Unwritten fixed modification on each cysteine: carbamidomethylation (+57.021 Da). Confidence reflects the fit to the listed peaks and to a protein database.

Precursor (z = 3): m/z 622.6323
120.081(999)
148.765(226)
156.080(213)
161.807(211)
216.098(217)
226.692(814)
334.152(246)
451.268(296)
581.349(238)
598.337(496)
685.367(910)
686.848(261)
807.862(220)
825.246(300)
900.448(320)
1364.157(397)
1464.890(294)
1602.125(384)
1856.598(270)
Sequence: FWNLEFESQSFLYR
ID confidence: probable
Modifications: none; Elemental formula: C90H120N20O24; Monoisotopic mass: 1864.8784 Da; Mass error: -1.8 ppm; Backbone bonds with an ion: 5 of 13; Source protein: tRNA pseudouridine synthase-like 1 (PUSL1, Q8N0Z8); Protein positions: 219-232; Organism: Homo sapiens; Stretches of unproven order: F1-W2, N3-E7, S8-Q9, L12-R14
Ions assigned:
451.268: y3+
598.337: y4+
685.367: y5+
900.448: y7+
334.152: b2+
216.098: int(SQ)
120.081: imm F

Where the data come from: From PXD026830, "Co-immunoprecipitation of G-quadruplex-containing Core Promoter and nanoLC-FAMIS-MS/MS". Taxon: Homo sapiens. The study asks how G-quadruplex structures in core promoter DNA influence transcription by identifying nuclear proteins that bind a biotin-labeled G4-forming core promoter DNA. Pull-downs with HEK293T nuclear extract were done with or without the G4-stabilizing ligand TMPyP4 (20 µM). Protease used: trypsin. MS2 spectra: HCD, acquired on Orbitrap Exploris 480.